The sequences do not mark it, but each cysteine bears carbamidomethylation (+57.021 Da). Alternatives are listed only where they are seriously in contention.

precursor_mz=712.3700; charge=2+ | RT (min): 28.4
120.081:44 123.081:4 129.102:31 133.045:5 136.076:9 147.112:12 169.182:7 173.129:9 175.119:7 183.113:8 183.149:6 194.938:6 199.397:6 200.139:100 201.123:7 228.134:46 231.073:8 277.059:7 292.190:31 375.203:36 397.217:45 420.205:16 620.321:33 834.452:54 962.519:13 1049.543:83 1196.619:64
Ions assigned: 147.112 is y1 +K, 420.205 is y4 +GSQ(+0.98), 620.321 is y6 +SL, 834.452 is y8 +TL, 962.519 is y9 +Q, 1049.543 is y10 +S, 1196.619 is y11 +F, 228.134 is b2 +NL, 375.203 is b3 +F, 129.102 is y1-18, 200.139 is a2, 173.129 is int. LS-28, 183.113 is int. LS-18, 201.123 is int. LS, 120.081 is immonium F
Ranked matches:
- NLFSQTLSLGSQ(+0.98)K (0.90)
Mods: deamidation on Q12
Chemical formula: C62H102N16O22
Theoretical neutral mass: 1422.7355 Da
Mass error: -7.0 ppm
From protein: NAD-dependent protein deacetylase sirtuin-2 (SIRT2, Q8IXJ6)
Location: 43-55
Neutral mass: 1422.725 Da

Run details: The material is from Homo sapiens. Sample conditions: run type: fraction series; strain: HEK293; material: cells; fraction: 21. Peptides were generated by digestion with trypsin. The peptide ions were fragmented by HCD.